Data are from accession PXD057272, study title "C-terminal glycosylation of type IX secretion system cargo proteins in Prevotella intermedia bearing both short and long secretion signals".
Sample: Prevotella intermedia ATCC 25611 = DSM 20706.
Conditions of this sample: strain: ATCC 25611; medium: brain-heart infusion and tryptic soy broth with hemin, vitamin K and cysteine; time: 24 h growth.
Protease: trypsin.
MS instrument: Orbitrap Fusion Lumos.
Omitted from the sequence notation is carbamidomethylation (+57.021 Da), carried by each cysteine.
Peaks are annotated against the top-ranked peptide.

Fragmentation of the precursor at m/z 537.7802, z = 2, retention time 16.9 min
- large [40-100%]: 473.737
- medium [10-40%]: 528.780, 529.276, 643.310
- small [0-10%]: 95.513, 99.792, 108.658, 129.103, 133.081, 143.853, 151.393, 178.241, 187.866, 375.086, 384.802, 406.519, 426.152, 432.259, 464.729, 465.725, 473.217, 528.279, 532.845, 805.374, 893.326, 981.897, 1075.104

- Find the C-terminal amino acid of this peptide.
  K = lysine.

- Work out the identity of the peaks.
  432.26 [y3], 805.37 [y6], 528.28 [b4], 643.31 [b5], 464.73 [b7++], 129.10 [y1-H2O], 528.78 [prec-H2O++], 529.28 [prec-NH3++]

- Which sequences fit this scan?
  LREEDREK - 0.98

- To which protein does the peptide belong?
  Uncharacterized protein (CUC04_10305, A0A2G9IDA8), residues 283 to 290.

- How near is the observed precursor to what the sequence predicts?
  A theoretical m/z of 537.7805 puts the error at -0.6 ppm.